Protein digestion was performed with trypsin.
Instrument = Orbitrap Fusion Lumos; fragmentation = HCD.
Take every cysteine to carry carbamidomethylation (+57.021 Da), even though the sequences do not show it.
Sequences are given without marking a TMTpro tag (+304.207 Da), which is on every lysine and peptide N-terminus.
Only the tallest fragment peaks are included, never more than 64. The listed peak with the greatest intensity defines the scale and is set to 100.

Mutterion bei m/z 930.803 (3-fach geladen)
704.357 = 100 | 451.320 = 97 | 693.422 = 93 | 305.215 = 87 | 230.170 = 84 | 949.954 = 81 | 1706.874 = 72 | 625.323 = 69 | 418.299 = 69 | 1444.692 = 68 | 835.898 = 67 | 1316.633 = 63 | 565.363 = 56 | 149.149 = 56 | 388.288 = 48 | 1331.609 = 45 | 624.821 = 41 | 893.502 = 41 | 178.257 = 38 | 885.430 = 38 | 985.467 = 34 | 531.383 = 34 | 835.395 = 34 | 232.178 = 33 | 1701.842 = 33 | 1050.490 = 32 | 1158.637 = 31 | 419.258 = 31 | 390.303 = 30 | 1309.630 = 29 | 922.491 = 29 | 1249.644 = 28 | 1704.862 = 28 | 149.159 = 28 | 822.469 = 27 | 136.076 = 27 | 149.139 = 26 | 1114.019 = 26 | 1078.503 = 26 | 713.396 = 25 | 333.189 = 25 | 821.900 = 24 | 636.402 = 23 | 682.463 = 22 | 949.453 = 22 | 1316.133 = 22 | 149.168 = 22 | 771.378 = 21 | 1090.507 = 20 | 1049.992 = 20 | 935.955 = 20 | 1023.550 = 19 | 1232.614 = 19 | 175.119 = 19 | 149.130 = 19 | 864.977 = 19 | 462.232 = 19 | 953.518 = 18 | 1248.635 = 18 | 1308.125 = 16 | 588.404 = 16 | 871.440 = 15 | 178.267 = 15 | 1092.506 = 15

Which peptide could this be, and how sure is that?
NFFTRYDYEEVEAEGANK
How sure: confident, 99%

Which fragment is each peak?
136.076 = imm(Y) | 305.215 = cleaved tag | 419.258 = b1 | 451.320 = y1 | 565.363 = y2 | 624.821 = b7^2+ | 636.402 = y3 | 693.422 = y4 | 713.396 = b3 | 822.469 = y5 | 835.395 = b10^2+ | 835.898 = b10^2+ isotope | 893.502 = y6 | 949.453 = b12^2+ | 953.518 = b5-NH3 | 1248.635 = b7

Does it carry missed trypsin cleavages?
missed=1; after R5.